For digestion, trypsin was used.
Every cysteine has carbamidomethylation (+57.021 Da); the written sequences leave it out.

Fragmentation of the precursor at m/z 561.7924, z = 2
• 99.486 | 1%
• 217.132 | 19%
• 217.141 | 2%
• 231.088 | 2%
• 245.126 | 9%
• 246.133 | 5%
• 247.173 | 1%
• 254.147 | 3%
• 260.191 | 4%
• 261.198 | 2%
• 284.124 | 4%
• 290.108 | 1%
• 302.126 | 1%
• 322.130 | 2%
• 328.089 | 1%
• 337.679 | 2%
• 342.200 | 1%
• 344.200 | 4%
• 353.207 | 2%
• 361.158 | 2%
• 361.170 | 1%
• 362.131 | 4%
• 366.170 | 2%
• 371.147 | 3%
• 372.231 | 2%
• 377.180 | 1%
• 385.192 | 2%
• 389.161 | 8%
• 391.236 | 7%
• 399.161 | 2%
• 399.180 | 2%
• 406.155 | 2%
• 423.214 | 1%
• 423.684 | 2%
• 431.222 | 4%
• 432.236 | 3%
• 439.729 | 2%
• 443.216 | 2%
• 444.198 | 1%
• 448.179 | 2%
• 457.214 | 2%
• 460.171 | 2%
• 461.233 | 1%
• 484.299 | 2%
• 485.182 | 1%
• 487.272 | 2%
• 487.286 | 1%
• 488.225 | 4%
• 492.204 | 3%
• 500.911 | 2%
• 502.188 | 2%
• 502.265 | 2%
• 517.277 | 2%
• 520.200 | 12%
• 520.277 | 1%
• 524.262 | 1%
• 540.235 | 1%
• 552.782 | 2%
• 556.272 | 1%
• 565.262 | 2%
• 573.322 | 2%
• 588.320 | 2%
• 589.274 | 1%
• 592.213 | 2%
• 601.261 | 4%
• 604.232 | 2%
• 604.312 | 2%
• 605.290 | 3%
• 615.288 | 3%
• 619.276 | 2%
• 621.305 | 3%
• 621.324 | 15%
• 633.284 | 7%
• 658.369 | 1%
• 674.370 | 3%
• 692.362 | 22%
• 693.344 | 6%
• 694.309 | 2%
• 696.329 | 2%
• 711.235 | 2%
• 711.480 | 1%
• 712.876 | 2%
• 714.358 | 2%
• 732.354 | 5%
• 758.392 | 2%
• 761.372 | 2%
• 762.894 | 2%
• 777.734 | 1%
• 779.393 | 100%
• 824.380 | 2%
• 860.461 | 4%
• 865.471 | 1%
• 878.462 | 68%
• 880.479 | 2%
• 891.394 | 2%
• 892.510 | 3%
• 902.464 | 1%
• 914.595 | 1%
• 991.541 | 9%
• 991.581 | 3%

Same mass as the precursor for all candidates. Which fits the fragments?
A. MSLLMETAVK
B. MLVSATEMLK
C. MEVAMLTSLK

The peptide is MLVSATEMLK (B). Count the b and y ions that match: 1 for A, 11 for B and 1 for C.

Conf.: 0.99
Peak assignments:
mz,ion
391.236,y(3)
520.277,y(4)
621.324,y(5)
692.362,y(6)
779.393,y(7)
878.462,y(8)
439.729,y(8)^2
991.541,y(9)
344.200,b(3)
502.265,b(5)
732.354,b(7)
337.679,y(6)-H2O^2
860.461,y(8)-H2O
431.222,y(8)-NH3^2
487.272,y(9)-H2O^2
217.132,a(2)